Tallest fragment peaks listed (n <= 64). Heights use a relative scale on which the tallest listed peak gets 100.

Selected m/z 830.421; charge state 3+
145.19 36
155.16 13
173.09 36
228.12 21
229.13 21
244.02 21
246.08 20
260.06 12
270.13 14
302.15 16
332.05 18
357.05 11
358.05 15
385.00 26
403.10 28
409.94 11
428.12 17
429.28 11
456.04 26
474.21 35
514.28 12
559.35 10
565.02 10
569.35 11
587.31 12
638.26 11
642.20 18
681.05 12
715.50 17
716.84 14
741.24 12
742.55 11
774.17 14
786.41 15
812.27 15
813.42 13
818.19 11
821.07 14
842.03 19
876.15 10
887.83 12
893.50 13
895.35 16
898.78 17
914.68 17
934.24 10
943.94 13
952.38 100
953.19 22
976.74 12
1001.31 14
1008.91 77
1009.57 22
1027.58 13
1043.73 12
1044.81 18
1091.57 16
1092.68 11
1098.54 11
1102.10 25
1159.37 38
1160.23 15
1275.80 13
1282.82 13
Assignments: 145.19: a2 | 155.16: b2-H2O | 173.09: b2 | 228.12: y2-H2O | 229.13: y2-NH3 | 246.08: y2 | 260.06: a3 | 270.13: b3-H2O | 403.10: b4 | 474.21: b5 | 587.31: b6 | 638.26: y11^2+ | 716.84: y13^2+ | 774.17: y14^2+ | 812.27: b8-H2O | 895.35: y16^2+ | 952.38: y17^2+ | 1008.91: y18^2+ | 1091.57: y9 | 1092.68: y9 isotope | 1159.37: y21^2+ | 1275.80: y11
Putative peptide: ATDDAINEIDGVLASKEKEIMQV - high, 99%
Mods: none | Theoretical neutral mass: 2488.2367 Da | Intensity explained: 48% | Protein match: Ribosome-recycling factor (frr, A9W4H6) | Protein's organism: Methylorubrum extorquens

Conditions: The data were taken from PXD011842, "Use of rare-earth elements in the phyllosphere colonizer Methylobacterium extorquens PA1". The sample analysed here came from Methylorubrum extorquens PA1. Enzymatic digestion was performed using trypsin. Note that the data were acquired on Orbitrap Fusion with HCD fragmentation. Fragment tolerance: 0.5 m/z.